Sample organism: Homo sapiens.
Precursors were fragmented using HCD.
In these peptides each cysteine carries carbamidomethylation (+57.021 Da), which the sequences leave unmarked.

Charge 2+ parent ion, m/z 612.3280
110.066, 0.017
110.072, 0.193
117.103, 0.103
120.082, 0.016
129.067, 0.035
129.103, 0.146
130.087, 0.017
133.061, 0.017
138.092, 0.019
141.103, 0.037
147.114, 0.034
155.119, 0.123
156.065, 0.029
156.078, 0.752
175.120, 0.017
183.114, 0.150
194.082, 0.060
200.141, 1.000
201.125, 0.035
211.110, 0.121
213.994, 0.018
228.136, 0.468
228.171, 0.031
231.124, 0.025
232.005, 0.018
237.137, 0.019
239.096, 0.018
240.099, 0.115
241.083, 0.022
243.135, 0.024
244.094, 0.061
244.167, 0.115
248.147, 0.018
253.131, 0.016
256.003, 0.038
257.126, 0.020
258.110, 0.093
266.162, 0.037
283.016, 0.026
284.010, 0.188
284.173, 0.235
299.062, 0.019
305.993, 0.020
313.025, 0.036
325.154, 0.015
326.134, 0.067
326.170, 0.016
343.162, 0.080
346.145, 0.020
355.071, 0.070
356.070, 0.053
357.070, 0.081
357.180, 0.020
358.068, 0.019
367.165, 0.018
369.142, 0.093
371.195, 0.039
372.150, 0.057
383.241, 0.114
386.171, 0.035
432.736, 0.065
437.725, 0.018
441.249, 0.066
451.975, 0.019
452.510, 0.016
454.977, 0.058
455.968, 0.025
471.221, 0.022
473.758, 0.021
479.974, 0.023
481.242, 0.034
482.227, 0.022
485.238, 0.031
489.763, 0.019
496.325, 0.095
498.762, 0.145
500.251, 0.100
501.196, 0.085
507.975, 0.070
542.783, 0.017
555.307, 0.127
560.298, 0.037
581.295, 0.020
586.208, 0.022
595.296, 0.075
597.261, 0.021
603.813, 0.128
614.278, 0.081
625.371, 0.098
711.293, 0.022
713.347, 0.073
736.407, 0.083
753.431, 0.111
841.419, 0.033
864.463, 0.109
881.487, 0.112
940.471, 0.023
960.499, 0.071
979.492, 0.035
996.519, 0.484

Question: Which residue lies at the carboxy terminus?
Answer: H = histidine.

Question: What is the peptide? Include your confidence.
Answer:
- NLDQQELVKH	99%

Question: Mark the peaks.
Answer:
110.072 → imm. H
156.078 → y1+
200.141 → a2+
211.110 → b2-NH3+
228.136 → b2+
228.171 → VK internal
240.099 → QE-H2O internal
243.135 → EL internal
244.094 → DQ internal
257.126 → QQ internal
258.110 → QE internal
266.162 → y2-H2O+
284.173 → y2+
325.154 → b3-H2O+
326.134 → b3-NH3+
343.162 → b3+
357.180 → LDQ internal
371.195 → QEL internal
372.150 → DQQ internal
383.241 → y3+
386.171 → QQE internal
432.736 → y7-NH3++
441.249 → y7++
471.221 → b4+
485.238 → LDQQ internal
489.763 → y8-H2O++
496.325 → y4+
498.762 → y8++
501.196 → DQQE internal
555.307 → y9++
603.813 → parent-NH3++
625.371 → y5+
711.293 → b6-NH3+
736.407 → y6-NH3+
753.431 → y6+
841.419 → b7+
864.463 → y7-NH3+
881.487 → y7+
940.471 → b8+
979.492 → y8-NH3+
996.519 → y8+

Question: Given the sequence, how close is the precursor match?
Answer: Against the calculated m/z of 612.3226, the error is +8.9 ppm.

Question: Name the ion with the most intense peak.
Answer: m/z 200.141 = a2+; the first 2 residues (NL), charge 1+, minus CO.

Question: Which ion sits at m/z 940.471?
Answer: Peak at m/z 940.471, assigned b8+: the first 8 residues (NLDQQELV), charge 1+.